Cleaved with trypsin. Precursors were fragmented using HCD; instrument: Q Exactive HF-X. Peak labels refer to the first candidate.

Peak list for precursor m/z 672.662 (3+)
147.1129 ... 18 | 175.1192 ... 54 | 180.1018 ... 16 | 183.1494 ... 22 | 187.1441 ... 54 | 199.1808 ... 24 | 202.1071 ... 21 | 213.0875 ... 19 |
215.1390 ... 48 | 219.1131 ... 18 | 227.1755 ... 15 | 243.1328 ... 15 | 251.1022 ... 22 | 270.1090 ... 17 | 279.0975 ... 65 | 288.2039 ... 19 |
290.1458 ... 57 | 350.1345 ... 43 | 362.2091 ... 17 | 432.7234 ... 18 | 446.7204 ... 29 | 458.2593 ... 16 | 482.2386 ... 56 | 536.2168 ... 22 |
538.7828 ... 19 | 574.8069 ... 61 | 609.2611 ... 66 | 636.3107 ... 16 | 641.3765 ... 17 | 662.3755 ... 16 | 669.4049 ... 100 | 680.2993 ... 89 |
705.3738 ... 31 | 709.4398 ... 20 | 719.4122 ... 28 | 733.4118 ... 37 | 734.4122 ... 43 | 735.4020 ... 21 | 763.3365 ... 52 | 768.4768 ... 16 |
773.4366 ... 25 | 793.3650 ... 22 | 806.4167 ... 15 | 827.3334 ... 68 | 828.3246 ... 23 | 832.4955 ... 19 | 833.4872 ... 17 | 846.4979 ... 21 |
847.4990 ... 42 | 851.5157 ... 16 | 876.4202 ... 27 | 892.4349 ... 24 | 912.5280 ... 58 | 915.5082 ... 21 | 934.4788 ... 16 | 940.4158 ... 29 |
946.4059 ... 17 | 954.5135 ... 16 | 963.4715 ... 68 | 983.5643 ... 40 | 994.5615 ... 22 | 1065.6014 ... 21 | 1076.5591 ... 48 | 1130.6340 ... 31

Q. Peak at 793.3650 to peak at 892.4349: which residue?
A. Delta = 99.0699; match: valine (V) (residue mass 99.0684).

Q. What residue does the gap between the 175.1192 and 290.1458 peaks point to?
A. Difference 115.0266, in line with aspartate (D) (residue mass 115.0269).

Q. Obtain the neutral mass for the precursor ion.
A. 2014.964 Da = 3 × (m/z − 1.00728).

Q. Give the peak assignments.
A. y1 = 175.1192, y2 = 290.1458, y5 = 609.2611, y6 = 680.2993, y7 = 827.3334, y8 = 940.4158, b7 = 793.3650, b8 = 892.4349, b8(2+) = 446.7204, b9 = 963.4715, b9(2+) = 482.2386, b10 = 1076.5591, b10(2+) = 538.7828, y7-CH4SO = 763.3365, y8-CH4SO = 876.4202

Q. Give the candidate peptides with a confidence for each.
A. TM[+15.9949]SRPFGVALLM[+15.9949]AGFDDR (confidence 99%)
Likely interfering peptide: TLFAGSVPIGLNR [z=2] - b2 = 215.1390, b3 = 362.2091, y6 = 669.4049, y7 = 768.4768, y9 = 912.5280, y10 = 983.5643, y11 = 1130.6340